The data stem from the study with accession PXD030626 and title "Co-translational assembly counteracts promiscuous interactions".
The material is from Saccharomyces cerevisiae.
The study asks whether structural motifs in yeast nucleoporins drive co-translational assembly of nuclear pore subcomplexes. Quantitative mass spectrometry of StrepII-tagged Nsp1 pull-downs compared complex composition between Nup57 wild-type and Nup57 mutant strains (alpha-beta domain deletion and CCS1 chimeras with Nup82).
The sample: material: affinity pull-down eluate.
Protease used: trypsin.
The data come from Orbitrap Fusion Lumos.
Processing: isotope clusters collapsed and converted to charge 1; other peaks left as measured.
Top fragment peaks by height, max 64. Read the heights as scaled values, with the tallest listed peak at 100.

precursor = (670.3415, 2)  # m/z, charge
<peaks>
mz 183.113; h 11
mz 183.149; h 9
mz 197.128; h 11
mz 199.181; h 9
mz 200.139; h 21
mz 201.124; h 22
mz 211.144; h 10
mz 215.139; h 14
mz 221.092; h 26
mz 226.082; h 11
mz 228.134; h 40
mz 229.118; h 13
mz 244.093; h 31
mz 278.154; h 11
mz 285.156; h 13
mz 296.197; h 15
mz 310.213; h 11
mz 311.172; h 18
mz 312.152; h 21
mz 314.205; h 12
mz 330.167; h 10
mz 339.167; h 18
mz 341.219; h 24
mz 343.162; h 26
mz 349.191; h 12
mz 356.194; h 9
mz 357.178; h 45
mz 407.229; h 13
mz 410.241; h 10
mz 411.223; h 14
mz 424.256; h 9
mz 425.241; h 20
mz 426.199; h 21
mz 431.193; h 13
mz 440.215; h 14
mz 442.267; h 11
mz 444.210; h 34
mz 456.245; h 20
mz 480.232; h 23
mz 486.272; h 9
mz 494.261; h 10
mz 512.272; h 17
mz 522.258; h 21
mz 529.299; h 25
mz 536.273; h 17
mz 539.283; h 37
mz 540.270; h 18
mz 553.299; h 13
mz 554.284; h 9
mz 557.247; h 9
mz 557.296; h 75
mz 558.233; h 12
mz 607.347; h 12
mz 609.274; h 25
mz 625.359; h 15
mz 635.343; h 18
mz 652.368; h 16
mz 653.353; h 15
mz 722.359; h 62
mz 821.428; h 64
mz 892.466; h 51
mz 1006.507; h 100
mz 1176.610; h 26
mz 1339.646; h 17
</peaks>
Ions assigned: 278.15 is y2 +MK | 349.19 is y3 +A | 480.23 is y4 +M | 609.27 is y5 +E | 722.36 is y6 +I | 821.43 is y7 +V | 892.47 is y8 +A | 1006.51 is y9 +N | 1176.61 is y11 +GI | 221.09 is b2 +YG | 431.19 is b4-NH3 | 285.16 is internal-GIN | 356.19 is internal-GINA
Suggested sequence: YGINAVIEMAMK (99%)
Explained intensity: 32%
Cleavages seen: 10 of 11
Source protein: Arginase (CAR1, P00812)
Residues: 228-239
Observed mass: 1338.668 Da
Residues the ladder does not order: M11-K12